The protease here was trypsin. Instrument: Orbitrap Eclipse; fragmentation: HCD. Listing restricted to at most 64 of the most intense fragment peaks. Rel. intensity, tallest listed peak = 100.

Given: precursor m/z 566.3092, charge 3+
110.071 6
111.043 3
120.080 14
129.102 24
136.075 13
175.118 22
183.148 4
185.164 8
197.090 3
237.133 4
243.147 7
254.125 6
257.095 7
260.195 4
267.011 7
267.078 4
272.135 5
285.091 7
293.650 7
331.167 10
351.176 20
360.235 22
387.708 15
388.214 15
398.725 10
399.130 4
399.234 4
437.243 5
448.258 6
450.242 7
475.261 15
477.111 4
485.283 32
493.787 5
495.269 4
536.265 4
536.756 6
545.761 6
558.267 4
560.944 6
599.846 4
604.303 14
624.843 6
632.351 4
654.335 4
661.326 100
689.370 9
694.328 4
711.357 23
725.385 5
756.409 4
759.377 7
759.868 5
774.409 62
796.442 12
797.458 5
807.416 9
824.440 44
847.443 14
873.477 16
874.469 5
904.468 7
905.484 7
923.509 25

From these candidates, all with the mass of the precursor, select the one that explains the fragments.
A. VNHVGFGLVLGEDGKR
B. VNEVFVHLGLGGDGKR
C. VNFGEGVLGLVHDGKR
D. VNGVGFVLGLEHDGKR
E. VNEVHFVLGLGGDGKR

Answer: A (VNHVGFGLVLGEDGKR).

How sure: very strong, 99%
Marked peaks: y6 (661.326), y7 (774.409), b8 (824.440), b9 (923.509), b7 (711.357), y1 (175.118), y3 (360.235), b3 (351.176), y8 (873.477), y7++ (387.708), y4 (475.261), y5 (604.303), immonium F (120.080), a8 (796.442), y6++ (331.167), b8-NH3 (807.416), b4 (450.242), y5-H2O++ (293.650), immonium H (110.071), y8++ (437.243), y9++ (493.787), b6 (654.335), b7-NH3 (694.328), int(HV) (237.133), y14+++ (495.269), b2-NH3 (197.090)